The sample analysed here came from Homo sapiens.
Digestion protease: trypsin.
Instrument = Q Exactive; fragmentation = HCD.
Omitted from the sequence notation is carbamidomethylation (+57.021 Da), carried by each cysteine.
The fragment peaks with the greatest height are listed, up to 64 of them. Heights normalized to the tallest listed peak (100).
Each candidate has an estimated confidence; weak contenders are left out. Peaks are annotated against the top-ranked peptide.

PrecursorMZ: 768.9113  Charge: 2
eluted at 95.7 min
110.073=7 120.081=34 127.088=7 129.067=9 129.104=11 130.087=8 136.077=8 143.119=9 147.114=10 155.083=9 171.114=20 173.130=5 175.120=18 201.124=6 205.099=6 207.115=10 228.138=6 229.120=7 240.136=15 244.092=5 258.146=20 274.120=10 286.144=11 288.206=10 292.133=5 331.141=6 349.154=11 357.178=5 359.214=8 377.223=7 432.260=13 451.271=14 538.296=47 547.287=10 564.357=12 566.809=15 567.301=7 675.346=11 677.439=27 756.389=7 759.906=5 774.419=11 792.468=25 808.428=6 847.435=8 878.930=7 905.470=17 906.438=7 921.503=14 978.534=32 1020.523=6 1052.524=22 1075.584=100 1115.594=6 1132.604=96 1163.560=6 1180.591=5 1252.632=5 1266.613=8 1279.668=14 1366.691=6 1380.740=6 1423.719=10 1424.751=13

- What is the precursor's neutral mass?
  It is 1535.808 Da, since (m/z − 1.00728) × 2 gives that value.

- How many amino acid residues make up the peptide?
  Its length is 14 residues.

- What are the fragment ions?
  175.120 y1
288.206 y2
451.271 y3
564.357 y4
677.439 y5
792.468 y6
921.503 y7
978.534 y8
1075.584 y9
538.296 y9^2+
1132.604 y10
566.809 y10^2+
1279.668 y11
1366.691 y12
1423.719 y13
171.114 b2
258.146 b3
1115.594 y10-17
675.346 y12-17^2+
240.136 b3-18
143.119 a2
759.906 prec-18^2+
127.088 int(GP-28)
155.083 int(GP)
201.124 int(DL-28)
205.099 int(FG)
229.120 int(DL)
274.120 int(GSF-18)
292.133 int(GSF)
349.154 int(GSFG)
120.081 imm F
136.077 imm Y

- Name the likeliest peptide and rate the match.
  - IGSFGPGEDLLYLR (prob. 0.99)

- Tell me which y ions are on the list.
  y1, y2, y3, y4, y5, y6, y7, y8, y9, y10, y11, y12 and y13.